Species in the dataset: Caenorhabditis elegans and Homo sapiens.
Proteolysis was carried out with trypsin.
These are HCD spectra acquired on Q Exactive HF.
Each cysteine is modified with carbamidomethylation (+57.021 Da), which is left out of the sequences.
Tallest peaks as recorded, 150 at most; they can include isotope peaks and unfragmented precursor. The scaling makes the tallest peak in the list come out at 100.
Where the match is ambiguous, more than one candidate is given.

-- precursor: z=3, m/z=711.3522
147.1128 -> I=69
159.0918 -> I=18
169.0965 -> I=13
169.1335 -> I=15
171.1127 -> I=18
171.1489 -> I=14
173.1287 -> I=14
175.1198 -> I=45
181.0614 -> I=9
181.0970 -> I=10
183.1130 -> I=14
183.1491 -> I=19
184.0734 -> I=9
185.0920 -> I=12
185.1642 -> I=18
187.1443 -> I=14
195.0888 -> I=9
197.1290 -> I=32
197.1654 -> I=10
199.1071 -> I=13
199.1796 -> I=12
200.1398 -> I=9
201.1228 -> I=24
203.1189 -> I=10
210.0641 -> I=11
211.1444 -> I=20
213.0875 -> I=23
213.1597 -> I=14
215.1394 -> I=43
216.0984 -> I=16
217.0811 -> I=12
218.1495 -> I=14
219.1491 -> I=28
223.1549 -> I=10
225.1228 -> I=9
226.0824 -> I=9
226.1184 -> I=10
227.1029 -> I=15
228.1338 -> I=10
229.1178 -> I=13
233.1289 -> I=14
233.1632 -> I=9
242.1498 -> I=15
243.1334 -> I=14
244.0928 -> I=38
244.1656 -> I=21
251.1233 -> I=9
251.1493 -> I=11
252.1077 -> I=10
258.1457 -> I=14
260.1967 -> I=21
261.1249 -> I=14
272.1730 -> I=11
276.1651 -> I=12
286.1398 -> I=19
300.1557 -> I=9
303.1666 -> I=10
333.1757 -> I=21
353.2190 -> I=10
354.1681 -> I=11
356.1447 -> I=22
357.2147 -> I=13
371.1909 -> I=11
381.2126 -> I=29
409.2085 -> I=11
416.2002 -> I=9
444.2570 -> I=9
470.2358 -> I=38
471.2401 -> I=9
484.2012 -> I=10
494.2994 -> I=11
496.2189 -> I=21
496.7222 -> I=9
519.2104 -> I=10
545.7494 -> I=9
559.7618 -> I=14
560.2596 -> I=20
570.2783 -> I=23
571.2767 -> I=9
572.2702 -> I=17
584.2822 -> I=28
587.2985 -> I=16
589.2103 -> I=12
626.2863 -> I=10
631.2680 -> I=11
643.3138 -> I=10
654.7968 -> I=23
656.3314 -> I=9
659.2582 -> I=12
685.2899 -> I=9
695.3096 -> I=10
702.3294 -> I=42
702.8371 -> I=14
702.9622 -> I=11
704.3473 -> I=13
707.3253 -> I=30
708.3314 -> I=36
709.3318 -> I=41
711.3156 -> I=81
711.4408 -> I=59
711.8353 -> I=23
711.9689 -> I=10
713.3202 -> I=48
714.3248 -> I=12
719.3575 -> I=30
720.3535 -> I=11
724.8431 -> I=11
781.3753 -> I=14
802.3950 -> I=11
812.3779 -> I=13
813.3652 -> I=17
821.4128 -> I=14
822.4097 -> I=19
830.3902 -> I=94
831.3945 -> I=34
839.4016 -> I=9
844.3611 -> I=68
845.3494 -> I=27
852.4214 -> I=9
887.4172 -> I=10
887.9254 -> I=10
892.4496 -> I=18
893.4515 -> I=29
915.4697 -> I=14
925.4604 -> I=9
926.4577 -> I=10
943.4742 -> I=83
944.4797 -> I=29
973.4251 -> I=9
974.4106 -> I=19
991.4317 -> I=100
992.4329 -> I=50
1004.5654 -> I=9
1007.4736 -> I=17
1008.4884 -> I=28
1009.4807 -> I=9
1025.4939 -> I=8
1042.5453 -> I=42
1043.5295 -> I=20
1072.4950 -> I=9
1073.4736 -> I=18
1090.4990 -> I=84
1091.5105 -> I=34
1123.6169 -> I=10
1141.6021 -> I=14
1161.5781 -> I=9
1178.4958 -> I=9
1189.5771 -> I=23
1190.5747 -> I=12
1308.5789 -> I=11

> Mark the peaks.
991.4317 y8
830.3902 b7
1090.4990 y9
943.4742 b8
147.1128 y1
844.3611 y7
992.4329 y8 iso1
713.3202 y6
702.3294 b6
1042.5453 b9
244.0928 internal DQ
470.2358 y4
1091.5105 y9 iso1
831.3945 b7 iso1
944.4797 b8 iso1
584.2822 y5
201.1228 internal ID-CO
1189.5771 y10
570.2783 b5-NH3
496.2189 y8(2+)
333.1757 y3
974.4106 y8-NH3
1073.4736 y9-NH3
185.1642 internal LV-CO
813.3652 b7-NH3
587.2985 b5
216.0984 internal DQ-CO
242.1498 internal QL
258.1457 y2-H2O
213.1597 internal LV
1141.6021 b10
812.3779 b7-H2O
357.2147 b3
229.1178 internal ID
1190.5747 y10 iso1
217.0811 internal DT
714.3248 y6 iso1
802.3950 a7
926.4577 b8-NH3
643.3138 y11-NH3(2+)
252.1077 internal NH
695.3096 y6-H2O
1072.4950 y9-H2O
973.4251 y8-H2O
195.0888 internal HG
545.7494 y9(2+)
471.2401 y4 iso1
571.2767 b5-NH3 iso1
496.7222 y8(2+) iso1
925.4604 b8-H2O

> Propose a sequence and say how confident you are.
1. KIDTEDQLVVFMENHGEK, 99%

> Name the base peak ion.
The ion observed at m/z 991.4317 is y8. It represents the last 8 residues (FMENHGEK), charge 1+.

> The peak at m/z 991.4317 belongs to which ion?
m/z 991.4317 is labelled y8, which refers to the last 8 residues (FMENHGEK), charge 1+.

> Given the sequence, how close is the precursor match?
The mass error is +4.3 ppm, as the calculated m/z is 711.3491.

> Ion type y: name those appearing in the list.
y1, y3, y4, y5, y6, y7, y8, y9 and y10.